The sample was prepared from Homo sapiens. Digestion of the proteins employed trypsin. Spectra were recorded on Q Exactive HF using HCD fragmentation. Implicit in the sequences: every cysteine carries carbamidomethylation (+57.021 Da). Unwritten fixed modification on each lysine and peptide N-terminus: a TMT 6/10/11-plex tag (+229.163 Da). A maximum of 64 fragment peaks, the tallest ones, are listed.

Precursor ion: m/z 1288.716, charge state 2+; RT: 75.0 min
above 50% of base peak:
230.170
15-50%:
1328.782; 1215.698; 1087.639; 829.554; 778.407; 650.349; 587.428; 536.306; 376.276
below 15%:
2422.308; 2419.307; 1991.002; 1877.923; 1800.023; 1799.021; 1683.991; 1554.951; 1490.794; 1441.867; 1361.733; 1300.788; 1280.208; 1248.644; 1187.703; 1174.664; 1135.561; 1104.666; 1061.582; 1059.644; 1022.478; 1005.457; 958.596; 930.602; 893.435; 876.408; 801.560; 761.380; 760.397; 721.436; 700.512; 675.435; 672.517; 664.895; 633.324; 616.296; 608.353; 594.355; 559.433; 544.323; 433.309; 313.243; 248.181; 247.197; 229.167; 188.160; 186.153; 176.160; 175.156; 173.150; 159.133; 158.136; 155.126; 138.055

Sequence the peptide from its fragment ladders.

Precursor: m/z 1288.716; charge: 2+; neutral mass: 2575.417 Da.

y-ion ladder, read starting at the C-terminus, from H2O plus a proton (19.018):
y1 376.276: +357.258 = K(+229.16)
y2 536.306: +160.030 = C(+57.02)
y3 650.349: +114.043 = N
y4 778.407: +128.058 = Q
y5 893.435: +115.028 = D
y6 1022.478: +129.043 = E
y7 1135.561: +113.083 = L/I
y8 1248.644: +113.083 = L/I
y9 1361.733: +113.089 = L/I
Gap from the last y ion to MH+: 1214.69 = a gap (residues unknown)

Stepping through the b ions from the N-terminus, beginning from a proton (1.007):
b1 587.428: +586.421 = K(+229.16) with the terminal +229.16
b2 700.512: +113.084 = L/I
b3 829.554: +129.042 = E
b4 958.596: +129.042 = E
b5 1087.639: +129.043 = E
b6 1215.698: +128.059 = Q
b7 1328.782: +113.084 = L/I
b8 1441.867: +113.085 = L/I
b9 1554.951: +113.084 = L/I
b10 1683.991: +129.040 = E
b11 1799.021: +115.030 = D

Matched peptide: KLEEEQIILEDQNCK. Calculated mass: 2575.414 Da. Note that the steps do not separate L from I.

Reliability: 99%
Peak annotations:
whole tag 230.170
b1 587.428
b6 1215.698
y4 778.407
y2 536.306
y1 376.276
b3 829.554
b7 1328.782
y3 650.349
b5 1087.639
a1 559.433
b4 958.596
y7 1135.561
y5 893.435
y4-NH3 761.380
b2 700.512
b8 1441.867
b7(2+) 664.895
a6 1187.703
b11 M+1 1800.023
y6 1022.478
a5 1059.644
a2 672.517
b11 1799.021
a7 1300.788
y8 1248.644
a4 930.602
a3 801.560
y4-H2O 760.397
b9 1554.951
b8(2+) 721.436
y3-NH3 633.324
y9 1361.733
b10 1683.991
parent-NH3(2+) 1280.208
y6-NH3 1005.457
y5-NH3 876.408